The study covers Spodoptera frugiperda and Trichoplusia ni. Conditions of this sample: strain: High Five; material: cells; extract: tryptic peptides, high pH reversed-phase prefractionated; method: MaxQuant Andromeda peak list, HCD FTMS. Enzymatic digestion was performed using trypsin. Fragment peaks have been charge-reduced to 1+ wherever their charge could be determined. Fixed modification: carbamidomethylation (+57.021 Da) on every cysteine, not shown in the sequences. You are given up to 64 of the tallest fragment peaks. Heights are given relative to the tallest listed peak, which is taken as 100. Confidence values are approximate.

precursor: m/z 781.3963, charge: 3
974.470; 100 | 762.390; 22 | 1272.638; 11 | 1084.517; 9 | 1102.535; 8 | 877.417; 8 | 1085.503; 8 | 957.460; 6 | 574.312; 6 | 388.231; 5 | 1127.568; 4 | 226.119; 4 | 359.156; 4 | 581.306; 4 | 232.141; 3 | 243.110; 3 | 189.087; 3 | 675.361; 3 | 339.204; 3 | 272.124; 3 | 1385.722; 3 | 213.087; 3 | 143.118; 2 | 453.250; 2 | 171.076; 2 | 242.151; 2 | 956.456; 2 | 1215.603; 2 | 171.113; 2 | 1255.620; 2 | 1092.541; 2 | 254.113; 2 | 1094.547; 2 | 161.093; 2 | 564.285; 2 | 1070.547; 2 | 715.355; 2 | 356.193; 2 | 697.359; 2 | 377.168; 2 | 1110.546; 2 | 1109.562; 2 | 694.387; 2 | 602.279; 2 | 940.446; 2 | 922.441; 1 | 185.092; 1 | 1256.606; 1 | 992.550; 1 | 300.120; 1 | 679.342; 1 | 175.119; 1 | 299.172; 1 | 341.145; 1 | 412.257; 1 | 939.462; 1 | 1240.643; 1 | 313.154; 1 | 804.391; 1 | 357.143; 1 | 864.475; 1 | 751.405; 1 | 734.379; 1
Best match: STTSPQLNQLGLQPDSTWGVGR
Confidence in the match: 0.99
Theoretical neutral mass: 2341.1662 Da
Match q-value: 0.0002
Residues whose order the peaks leave open: S1-T2, T3-S4, P5-Q6, N8-Q9, G19-V20
Peaks accounted for: {"974.470": "y9", "762.390": "y7", "1272.638": "y12", "1084.517": "y10-H2O", "1102.535": "y10", "877.417": "y8", "1085.503": "y10-NH3", "957.460": "b9", "574.312": "y5", "388.231": "y4", "1127.568": "b11", "226.119": "internal-PQ", "359.156": "b4-H2O", "581.306": "internal-PQLNQ", "232.141": "y2", "243.110": "internal-NQ", "189.087": "b2", "675.361": "y6", "339.204": "internal-PQL", "272.124": "b3-H2O", "1385.722": "y13", "213.087": "internal-PD", "143.118": "internal-LG-CO", "171.076": "b2-H2O", "242.151": "internal-QL", "956.456": "y9-H2O", "1215.603": "y11", "171.113": "internal-LG", "1255.620": "y12-NH3", "161.093": "a2", "1070.547": "b10", "715.355": "b7", "356.193": "internal-QLN", "697.359": "b7-H2O", "377.168": "b4", "1110.546": "b11-NH3", "1109.562": "b11-H2O", "694.387": "internal-PQLNQL", "602.279": "b6", "940.446": "b9-NH3", "185.092": "internal-SP", "300.120": "internal-PDS", "175.119": "y1", "299.172": "internal-QLG", "341.145": "internal-QPD", "412.257": "internal-QLGL", "939.462": "b9-H2O", "1240.643": "b12"}